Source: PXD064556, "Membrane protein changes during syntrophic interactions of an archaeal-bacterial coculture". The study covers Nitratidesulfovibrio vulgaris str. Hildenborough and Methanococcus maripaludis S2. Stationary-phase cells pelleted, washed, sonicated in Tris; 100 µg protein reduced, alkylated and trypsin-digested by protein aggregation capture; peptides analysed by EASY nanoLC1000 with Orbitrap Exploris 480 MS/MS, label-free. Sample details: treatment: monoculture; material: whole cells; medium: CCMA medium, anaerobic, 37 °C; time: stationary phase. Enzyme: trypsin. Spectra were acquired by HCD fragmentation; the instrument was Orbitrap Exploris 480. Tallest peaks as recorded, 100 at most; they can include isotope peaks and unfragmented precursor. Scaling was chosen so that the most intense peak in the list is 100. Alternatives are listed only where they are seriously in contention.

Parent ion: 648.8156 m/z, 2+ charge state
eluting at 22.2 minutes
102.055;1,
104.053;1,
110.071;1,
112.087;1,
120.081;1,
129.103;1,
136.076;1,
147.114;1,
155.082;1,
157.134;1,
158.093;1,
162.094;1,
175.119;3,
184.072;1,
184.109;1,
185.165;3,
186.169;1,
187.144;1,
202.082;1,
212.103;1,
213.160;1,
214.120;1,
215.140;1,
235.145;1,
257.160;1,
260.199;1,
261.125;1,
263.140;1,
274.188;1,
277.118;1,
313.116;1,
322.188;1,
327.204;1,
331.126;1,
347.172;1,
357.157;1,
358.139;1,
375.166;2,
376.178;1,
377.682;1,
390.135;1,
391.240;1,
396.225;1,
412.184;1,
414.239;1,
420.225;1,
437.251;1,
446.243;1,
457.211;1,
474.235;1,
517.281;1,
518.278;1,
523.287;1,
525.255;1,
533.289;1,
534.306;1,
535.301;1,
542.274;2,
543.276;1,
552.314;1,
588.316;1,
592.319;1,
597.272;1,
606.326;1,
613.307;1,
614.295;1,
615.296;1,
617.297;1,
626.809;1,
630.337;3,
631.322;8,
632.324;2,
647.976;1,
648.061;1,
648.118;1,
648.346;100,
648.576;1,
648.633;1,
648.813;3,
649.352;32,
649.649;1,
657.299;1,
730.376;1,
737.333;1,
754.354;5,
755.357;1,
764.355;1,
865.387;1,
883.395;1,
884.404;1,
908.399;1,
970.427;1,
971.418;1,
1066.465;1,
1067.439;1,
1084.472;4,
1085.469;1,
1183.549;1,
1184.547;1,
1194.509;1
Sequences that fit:
#1 IVNSEPDGYFR - 99%
Precursor error: +1.6 ppm
Backbone bonds with an ion: 9 of 10
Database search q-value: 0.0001
Protein match: Phytoene dehydrogenase-like protein (MMP1648, Q6LWQ9)
Position in protein: 77-87
Organism: Methanococcus maripaludis
Precursor neutral mass: 1295.617 Da
Residues whose order the peaks leave open: G8-Y9
Labelled peaks: 102.055 E immonium, 112.087 R-NH3 immonium, 120.081 F immonium, 136.076 Y immonium, 158.093 y1-NH3, 175.119 y1, 184.072 int(NS-H2O), 185.165 a2, 186.169 a2 13C, 202.082 int(NS), 213.160 b2, 214.120 int(VN), 313.116 int(NSE-H2O), 322.188 y2, 327.204 b3, 331.126 int(NSE), 377.682 y6^2+, 396.225 b4-H2O, 414.239 b4, 542.274 y4, 543.276 y4 13C, 648.813 parent^2+, 657.299 y5, 737.333 y6-NH3, 754.354 y6, 755.357 y6 13C, 865.387 y7-H2O, 883.395 y7, 884.404 y7 13C, 970.427 y8, 1066.465 y9-H2O, 1067.439 y9-NH3, 1084.472 y9, 1085.469 y9 13C, 1183.549 y10, 1184.547 y10 13C